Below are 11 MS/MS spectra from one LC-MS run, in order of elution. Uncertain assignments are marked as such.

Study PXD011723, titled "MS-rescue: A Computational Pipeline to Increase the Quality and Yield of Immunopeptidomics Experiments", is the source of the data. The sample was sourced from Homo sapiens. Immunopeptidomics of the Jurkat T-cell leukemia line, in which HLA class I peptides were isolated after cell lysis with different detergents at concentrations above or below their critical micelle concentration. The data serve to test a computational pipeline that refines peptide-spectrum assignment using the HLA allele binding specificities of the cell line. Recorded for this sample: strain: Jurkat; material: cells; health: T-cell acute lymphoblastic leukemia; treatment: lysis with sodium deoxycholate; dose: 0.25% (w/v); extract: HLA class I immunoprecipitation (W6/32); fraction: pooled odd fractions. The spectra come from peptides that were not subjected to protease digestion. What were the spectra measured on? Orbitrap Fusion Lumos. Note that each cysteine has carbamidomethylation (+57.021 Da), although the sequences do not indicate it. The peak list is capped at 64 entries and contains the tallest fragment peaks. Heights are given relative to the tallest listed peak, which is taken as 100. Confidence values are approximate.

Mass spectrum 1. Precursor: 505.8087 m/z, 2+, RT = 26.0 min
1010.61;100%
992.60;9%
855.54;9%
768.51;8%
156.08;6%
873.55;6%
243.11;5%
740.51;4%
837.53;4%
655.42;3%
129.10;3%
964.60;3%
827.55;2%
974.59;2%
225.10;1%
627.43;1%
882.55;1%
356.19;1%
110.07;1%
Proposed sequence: REKLKLSH
How sure: low
Also possible: RLASKVISH - very low
The evidence is split between these peptides.
Ions assigned for the first candidate: 110.07: imm H, 156.08: y1, 225.10: y2-H2O, 243.11: y2, 356.19: y3, 627.43: a5, 655.42: b5, 740.51: a6, 768.51: b6, 827.55: a7, 837.53: b7-H2O, 855.54: b7, 1010.61: precursor

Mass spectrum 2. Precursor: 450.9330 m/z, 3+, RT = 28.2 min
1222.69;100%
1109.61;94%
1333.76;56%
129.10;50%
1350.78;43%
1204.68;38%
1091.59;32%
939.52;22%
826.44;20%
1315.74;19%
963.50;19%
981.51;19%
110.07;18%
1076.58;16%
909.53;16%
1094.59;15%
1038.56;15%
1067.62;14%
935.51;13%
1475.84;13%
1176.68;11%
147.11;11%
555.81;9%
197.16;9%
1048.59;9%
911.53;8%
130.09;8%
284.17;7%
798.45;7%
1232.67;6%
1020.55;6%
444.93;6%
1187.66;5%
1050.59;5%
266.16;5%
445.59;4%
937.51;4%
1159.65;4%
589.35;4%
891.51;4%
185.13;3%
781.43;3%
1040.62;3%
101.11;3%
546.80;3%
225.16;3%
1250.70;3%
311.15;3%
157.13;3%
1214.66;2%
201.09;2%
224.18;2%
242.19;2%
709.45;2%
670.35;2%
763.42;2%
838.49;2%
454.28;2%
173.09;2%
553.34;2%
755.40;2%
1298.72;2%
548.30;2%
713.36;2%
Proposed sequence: KLAEAERVGLHK
How sure: high
Modifications: none
Ions assigned: 101.11: a1, 110.07: imm H, 129.10: y1-H2O, 130.09: y1-NH3, 147.11: y1, 157.13: internal LA-CO, 173.09: internal AE-CO, 185.13: internal LA, 201.09: internal AE, 224.18: b2-H2O, 225.16: b2-NH3, 242.19: b2, 266.16: y2-H2O, 284.17: y2, 444.93: precursor-H2O+++, 454.28: y4, 553.34: y5, 709.45: y6, 798.45: b7, 838.49: y7, 891.51: y8-H2O, 909.53: y8, 937.51: b9-NH3, 1020.55: y9-H2O, 1038.56: y9, 1050.59: b10-NH3, 1067.62: b10, 1091.59: y10-H2O, 1109.61: y10, 1176.68: a11, 1187.66: b11-NH3, 1204.68: b11, 1222.69: y11, 1350.78: precursor

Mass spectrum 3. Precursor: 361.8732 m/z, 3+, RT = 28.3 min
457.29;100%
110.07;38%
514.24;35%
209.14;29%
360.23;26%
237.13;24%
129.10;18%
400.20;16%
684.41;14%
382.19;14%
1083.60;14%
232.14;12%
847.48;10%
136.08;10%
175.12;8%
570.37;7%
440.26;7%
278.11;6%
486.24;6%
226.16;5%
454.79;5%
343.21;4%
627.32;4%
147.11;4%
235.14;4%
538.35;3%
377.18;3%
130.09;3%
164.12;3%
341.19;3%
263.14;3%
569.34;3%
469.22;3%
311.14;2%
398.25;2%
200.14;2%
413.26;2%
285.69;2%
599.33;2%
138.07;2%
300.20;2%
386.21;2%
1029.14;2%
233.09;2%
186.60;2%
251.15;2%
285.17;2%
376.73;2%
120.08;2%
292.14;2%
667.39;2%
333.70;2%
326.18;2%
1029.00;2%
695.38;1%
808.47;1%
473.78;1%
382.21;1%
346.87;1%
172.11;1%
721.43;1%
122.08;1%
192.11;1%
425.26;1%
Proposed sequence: HVYNLPKGR
How sure: high
Modifications: none
Ions assigned: 110.07: imm H, 136.08: imm Y, 172.11: y3-NH3++, 175.12: y1, 209.14: a2, 226.16: internal PK, 232.14: y2, 235.14: internal VY-CO, 237.13: b2, 263.14: internal VY, 278.11: internal YN, 285.69: y5++, 343.21: y3-NH3, 360.23: y3, 377.18: internal VYN, 382.19: b3-H2O, 400.20: b3, 440.26: y4-NH3, 457.29: y4, 473.78: y8++, 486.24: a4, 514.24: b4, 570.37: y5, 599.33: a5, 627.32: b5, 667.39: y6-NH3, 684.41: y6, 847.48: y7, 1083.60: precursor

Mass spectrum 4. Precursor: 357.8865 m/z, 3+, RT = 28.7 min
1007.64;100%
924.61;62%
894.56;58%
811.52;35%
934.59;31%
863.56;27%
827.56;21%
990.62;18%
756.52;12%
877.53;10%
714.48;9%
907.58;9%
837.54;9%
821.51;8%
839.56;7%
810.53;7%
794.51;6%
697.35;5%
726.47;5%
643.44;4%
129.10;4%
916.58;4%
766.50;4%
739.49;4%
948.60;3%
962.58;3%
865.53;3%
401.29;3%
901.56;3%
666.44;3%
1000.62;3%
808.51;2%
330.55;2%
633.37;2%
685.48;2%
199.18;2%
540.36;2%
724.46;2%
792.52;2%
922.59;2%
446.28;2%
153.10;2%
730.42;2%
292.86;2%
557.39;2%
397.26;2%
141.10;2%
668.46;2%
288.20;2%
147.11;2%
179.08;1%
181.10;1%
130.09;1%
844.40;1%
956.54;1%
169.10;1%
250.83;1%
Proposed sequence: M[Oxidation]PAAKRLRL
How sure: high
Modifications: oxidation on M1
Ions assigned: 181.10: b2-CH4SO, 288.20: y2, 401.29: y3, 540.36: y4-NH3, 557.39: y4, 668.46: y5-NH3, 685.48: y5, 739.49: y6-NH3, 756.52: y6, 810.53: y7-NH3, 827.56: y7, 907.58: y8-NH3, 924.61: y8

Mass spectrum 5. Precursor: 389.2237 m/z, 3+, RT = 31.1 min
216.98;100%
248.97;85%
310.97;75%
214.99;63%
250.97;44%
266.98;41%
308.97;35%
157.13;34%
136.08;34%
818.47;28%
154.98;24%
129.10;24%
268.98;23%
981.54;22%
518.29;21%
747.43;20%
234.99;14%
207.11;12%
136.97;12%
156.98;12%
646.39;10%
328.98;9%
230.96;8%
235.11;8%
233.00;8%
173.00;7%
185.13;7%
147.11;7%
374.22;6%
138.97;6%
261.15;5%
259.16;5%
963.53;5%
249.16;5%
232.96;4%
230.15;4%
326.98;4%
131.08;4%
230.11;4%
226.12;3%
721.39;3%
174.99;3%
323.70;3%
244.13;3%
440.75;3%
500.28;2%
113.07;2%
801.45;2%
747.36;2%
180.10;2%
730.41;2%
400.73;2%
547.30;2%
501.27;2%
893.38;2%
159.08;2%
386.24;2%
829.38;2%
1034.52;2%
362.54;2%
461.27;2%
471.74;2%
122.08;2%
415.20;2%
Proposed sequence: ALYATKGSLNK
How sure: high
Modifications: none
Ions assigned: 129.10: y1-H2O, 131.08: y2++, 136.08: imm Y, 147.11: y1, 157.13: a2, 185.13: b2, 244.13: y2-NH3, 261.15: y2, 323.70: y6++, 374.22: y7++, 386.24: internal KGSL, 400.73: y8-H2O++, 461.27: y4, 500.28: y5-H2O, 501.27: y5-NH3, 518.29: y5, 646.39: y6, 730.41: y7-NH3, 747.43: y7, 801.45: y8-NH3, 818.47: y8, 963.53: y9-H2O, 981.54: y9

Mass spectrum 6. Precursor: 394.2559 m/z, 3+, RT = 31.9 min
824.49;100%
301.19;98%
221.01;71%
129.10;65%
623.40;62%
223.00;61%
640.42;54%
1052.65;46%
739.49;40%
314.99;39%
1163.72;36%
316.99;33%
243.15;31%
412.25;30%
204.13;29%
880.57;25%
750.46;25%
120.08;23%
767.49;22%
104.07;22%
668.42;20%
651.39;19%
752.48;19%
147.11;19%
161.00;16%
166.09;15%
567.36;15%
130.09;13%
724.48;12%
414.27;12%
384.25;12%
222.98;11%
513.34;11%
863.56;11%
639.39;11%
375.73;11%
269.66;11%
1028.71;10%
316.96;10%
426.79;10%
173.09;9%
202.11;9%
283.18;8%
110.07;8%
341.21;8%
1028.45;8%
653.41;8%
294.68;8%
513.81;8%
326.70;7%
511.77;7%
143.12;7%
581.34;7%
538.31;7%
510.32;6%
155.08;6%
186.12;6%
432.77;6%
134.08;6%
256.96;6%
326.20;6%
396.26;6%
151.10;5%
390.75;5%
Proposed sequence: KTALKTILHR
How sure: fairly high
Modifications: none
Ions assigned: 110.07: imm H, 151.10: b3++, 283.18: b3-H2O, 301.19: b3, 375.73: y6-NH3++, 384.25: y6++, 396.26: b4-H2O, 414.27: b4, 639.39: y5, 750.46: y6-NH3, 767.49: y6, 880.57: y7, 1052.65: y9

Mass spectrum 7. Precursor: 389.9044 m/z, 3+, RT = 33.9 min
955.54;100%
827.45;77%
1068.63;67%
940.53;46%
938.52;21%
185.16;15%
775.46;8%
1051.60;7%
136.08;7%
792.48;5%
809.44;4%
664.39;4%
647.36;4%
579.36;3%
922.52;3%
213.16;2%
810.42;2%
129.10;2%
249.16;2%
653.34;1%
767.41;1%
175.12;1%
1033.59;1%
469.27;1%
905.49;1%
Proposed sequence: VIYGRYLRK
How sure: high
Modifications: none
Ions assigned: 129.10: y1-H2O, 136.08: imm Y, 185.16: a2, 213.16: b2, 579.36: y4, 775.46: y6-NH3, 792.48: y6, 938.52: y7-NH3, 955.54: y7, 1051.60: y8-NH3, 1068.63: y8

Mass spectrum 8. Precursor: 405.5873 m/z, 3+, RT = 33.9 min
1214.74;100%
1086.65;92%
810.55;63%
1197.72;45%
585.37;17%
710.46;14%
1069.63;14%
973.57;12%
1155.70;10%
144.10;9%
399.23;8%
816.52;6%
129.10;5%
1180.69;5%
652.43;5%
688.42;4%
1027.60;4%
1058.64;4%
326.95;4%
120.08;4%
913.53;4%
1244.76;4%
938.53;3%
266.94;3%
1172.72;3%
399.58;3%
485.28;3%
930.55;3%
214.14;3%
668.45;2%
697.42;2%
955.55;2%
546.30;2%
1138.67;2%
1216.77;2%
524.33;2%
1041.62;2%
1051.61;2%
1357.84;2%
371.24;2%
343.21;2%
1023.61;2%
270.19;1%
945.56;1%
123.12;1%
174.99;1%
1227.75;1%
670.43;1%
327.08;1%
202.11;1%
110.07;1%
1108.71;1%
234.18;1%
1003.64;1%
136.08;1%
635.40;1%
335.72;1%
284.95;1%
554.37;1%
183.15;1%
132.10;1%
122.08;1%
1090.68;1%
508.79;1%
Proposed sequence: RLEFPRRLK
How sure: fairly high
Modifications: none
Ions assigned: 120.08: imm F, 129.10: y1-H2O, 270.19: b2, 371.24: a3, 399.23: b3, 399.58: precursor-H2O+++, 546.30: b4, 652.43: y5-NH3, 816.52: y6, 938.53: b7-NH3, 945.56: y7, 955.55: b7, 1041.62: y8-NH3, 1051.61: b8-NH3, 1058.64: y8, 1214.74: precursor

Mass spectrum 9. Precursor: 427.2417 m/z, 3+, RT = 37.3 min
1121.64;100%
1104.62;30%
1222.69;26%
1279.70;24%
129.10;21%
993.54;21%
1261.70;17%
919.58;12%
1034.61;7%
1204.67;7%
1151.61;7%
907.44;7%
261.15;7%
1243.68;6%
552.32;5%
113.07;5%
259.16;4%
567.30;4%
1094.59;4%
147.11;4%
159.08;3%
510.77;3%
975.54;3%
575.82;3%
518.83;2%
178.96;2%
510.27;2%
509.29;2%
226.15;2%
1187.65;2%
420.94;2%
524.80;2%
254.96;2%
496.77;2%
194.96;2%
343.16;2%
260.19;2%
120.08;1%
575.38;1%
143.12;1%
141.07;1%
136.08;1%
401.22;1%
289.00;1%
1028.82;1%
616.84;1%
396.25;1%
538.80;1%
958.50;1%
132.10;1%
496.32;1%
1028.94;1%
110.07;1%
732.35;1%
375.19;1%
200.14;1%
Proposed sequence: GTSDRFSRILK
How sure: high
Modifications: none
Ions assigned: 120.08: imm F, 129.10: y1-H2O, 141.07: b2-H2O, 147.11: y1, 159.08: b2, 260.19: y2, 509.29: y8-NH3++, 510.77: b9++, 552.32: y9-H2O++, 567.30: b10++, 907.44: b8, 919.58: y7, 1034.61: y8, 1104.62: y9-NH3, 1121.64: y9, 1204.67: y10-H2O, 1222.69: y10, 1279.70: precursor

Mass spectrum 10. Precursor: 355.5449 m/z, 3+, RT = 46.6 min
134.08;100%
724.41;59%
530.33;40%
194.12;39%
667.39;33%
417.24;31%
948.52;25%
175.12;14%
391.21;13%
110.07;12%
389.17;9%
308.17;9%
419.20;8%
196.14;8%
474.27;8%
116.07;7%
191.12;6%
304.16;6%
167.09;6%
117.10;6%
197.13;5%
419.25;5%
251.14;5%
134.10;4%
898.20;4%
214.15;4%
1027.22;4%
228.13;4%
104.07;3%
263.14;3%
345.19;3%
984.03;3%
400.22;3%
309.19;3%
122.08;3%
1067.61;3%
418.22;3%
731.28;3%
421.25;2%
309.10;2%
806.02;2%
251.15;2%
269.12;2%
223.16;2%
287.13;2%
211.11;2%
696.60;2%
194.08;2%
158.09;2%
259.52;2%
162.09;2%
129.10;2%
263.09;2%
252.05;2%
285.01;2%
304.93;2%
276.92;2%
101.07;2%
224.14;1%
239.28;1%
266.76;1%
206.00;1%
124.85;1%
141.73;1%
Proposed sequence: VQLGHILER
How sure: high
Modifications: none
Ions assigned: 101.07: imm Q, 110.07: imm H, 158.09: y1-NH3, 175.12: y1, 211.11: b2-NH3, 223.16: internal HI-CO, 228.13: b2, 251.15: internal HI, 287.13: y2-NH3, 304.16: y2, 308.17: internal LGH, 400.22: y3-NH3, 417.24: y3, 419.25: y7++, 421.25: internal LGHI, 474.27: y8-H2O++, 530.33: y4, 667.39: y5, 724.41: y6, 948.52: y8-NH3

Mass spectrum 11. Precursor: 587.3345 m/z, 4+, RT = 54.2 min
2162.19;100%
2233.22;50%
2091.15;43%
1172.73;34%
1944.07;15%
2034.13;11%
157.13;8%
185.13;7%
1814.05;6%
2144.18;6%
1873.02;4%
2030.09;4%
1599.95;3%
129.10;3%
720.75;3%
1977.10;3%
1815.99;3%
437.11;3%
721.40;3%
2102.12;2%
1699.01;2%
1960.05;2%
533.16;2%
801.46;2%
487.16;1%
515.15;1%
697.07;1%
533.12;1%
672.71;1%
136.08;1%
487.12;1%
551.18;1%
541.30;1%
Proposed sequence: LAAGGYDVEKNNSRIKLGLKSL
How sure: fairly high
Modifications: none
Ions assigned: 136.08: imm Y, 157.13: a2, 185.13: b2, 541.30: y20++++, 721.40: y20+++, 1599.95: y14, 1699.01: y15, 1814.05: y16, 1977.10: y17, 2034.13: y18, 2091.15: y19, 2144.18: y20-H2O, 2162.19: y20, 2233.22: y21